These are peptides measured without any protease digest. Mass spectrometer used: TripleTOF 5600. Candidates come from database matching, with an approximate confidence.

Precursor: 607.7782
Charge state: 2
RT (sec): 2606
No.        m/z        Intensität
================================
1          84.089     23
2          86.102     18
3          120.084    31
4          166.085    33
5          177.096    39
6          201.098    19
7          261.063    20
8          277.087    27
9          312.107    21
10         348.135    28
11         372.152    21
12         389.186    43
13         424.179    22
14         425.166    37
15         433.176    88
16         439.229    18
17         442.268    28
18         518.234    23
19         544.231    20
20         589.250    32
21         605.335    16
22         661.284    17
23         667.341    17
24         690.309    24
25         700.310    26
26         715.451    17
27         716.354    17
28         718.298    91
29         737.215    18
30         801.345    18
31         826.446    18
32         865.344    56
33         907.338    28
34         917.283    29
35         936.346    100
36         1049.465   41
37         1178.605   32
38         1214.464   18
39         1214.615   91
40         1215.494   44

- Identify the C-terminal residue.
  Phenylalanine, i.e. F.

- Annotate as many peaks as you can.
  y1 +F = 166.085 | b3 +KEM = 389.186 | b4 +E = 518.234 | b7 +AEM[Oxidation] = 865.344 | b7^2+ = 433.176 | b9 +AL = 1049.465 | b7-CH4SO = 801.345

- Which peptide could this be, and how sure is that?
  KEMEAEM[Oxidation]ALF (prob. 99%)